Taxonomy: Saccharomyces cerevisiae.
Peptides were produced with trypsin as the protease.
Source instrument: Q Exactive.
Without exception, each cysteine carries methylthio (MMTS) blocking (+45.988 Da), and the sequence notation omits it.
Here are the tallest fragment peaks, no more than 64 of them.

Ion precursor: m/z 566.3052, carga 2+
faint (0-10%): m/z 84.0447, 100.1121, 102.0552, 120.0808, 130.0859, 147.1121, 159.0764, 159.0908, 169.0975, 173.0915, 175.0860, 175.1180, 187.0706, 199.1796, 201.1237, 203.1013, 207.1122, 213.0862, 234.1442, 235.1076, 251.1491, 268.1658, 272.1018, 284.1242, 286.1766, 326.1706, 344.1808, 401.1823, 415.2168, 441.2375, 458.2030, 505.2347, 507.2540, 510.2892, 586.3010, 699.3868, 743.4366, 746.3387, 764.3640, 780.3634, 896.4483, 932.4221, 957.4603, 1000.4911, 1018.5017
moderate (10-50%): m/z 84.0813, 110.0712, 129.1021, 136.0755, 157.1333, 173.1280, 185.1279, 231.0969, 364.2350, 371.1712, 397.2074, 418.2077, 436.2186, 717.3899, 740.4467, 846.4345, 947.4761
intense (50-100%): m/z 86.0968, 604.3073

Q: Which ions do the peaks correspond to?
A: 175.1180 y1, 418.2077 y3, 505.2347 y4, 717.3899 y6, 231.0969 b2, 344.1808 b3, 415.2168 b4, 401.1823 y3-NH3, 213.0862 b2-H2O, 326.1706 b3-H2O, 397.2074 b4-H2O, 203.1013 a2, 84.0447 imm. E-H2O, 86.0968 imm. L/I, 102.0552 imm. E

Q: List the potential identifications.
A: TELAVLSQDR, probability 85%; TELALVSQDR, probability 10%